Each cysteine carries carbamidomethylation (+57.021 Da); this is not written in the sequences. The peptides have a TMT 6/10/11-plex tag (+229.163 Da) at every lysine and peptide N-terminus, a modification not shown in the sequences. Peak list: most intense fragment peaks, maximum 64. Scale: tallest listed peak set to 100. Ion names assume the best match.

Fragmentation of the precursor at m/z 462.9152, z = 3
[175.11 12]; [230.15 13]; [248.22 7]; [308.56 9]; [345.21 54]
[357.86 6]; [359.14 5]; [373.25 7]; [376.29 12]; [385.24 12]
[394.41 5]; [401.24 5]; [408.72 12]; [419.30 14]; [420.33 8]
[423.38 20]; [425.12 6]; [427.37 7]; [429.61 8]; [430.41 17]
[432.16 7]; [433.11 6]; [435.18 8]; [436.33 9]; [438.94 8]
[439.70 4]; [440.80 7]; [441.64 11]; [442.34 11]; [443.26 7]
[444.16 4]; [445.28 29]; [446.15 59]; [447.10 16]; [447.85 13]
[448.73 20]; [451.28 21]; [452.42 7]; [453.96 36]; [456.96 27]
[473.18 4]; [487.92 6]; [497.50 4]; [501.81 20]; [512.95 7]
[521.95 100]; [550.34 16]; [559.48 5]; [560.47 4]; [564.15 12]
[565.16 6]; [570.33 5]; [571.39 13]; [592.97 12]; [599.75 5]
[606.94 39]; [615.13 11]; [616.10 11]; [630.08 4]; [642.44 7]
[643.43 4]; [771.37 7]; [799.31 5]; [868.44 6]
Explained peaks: 175.11 y1, 345.21 b1, 373.25 b4 2+, 385.24 y3, 408.72 b5 2+, 432.16 a2, 456.96 prec-H2O 3+, 501.81 b6 2+, 521.95 y8 2+, 550.34 b7 2+, 571.39 y4, 606.94 b8 2+, 642.44 y5, 771.37 y6
First choice: DDREAWPLR
Confidence in the match: near certain
Molecular formula: C58[13C]4H96N17[15N]O18 | Error: -1.2 ppm | Explained intensity: 39% | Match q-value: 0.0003 | Precursor neutral mass: 1385.724 Da | Stretches of unproven order: D2-R3

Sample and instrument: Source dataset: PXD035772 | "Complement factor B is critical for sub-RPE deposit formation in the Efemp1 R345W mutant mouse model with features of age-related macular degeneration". Species: Mus musculus. The study tests whether alternative complement pathway factor B (Cfb) is needed for sub-RPE deposit formation in Efemp1 R345W knock-in mice, a model with features of age-related macular degeneration. Eye proteomes from aged mice of different genotypes were compared by TMT11 multiplexed quantitative proteomics. All runs are fractions of one pooled labelled sample. The enzyme used for digestion was trypsin. Spectra from Orbitrap Fusion Lumos, fragmentation method CID. Fragment masses are of low resolution, good to about 0.5 m/z.